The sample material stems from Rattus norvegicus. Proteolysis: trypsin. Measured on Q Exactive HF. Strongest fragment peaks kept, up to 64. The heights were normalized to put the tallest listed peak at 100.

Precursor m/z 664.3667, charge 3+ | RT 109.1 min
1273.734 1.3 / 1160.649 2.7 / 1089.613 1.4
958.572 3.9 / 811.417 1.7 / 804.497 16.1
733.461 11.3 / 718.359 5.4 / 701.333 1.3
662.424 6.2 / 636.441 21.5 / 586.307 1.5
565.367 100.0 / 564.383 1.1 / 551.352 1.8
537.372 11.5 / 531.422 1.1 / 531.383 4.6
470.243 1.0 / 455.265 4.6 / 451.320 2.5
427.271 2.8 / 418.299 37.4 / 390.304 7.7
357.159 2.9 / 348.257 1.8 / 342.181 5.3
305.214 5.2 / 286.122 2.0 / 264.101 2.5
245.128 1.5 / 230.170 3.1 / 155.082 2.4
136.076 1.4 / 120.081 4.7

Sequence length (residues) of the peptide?
16 residues long.

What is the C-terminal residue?
Asparagine, N.

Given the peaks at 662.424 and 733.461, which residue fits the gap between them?
The spacing comes out at 71.037. That corresponds to alanine (A), residue mass 71.037.

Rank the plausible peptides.
- (+304.21)-ILMAAPGMAIPPFIMN (prob. 0.99)

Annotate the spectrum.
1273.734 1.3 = b10 / 1160.649 2.7 = b9 / 1089.613 1.4 = b8
958.572 3.9 = b7 / 811.417 1.7 = none / 804.497 16.1 = b5
733.461 11.3 = b4 / 718.359 5.4 = y6 / 701.333 1.3 = y6-NH3
662.424 6.2 = b3 / 636.441 21.5 = none / 586.307 1.5 = PPFIM internal
565.367 100.0 = none / 564.383 1.1 = none / 551.352 1.8 = none
537.372 11.5 = none / 531.422 1.1 = none / 531.383 4.6 = b2
470.243 1.0 = PGMAI internal / 455.265 4.6 = IPPF internal / 451.320 2.5 = none
427.271 2.8 = none / 418.299 37.4 = b1 / 390.304 7.7 = a1
357.159 2.9 = APGM internal / 348.257 1.8 = none / 342.181 5.3 = PPF internal
305.214 5.2 = cleaved tag / 286.122 2.0 = PGM internal / 264.101 2.5 = y2
245.128 1.5 = none / 230.170 3.1 = none / 155.082 2.4 = none
136.076 1.4 = none / 120.081 4.7 = immonium F

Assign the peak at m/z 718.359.
m/z 718.359 is due to y6, that is, the last 6 residues (PPFIMN), charge 1+.

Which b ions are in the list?
b1, b2, b3, b4, b5, b7, b8, b9 and b10.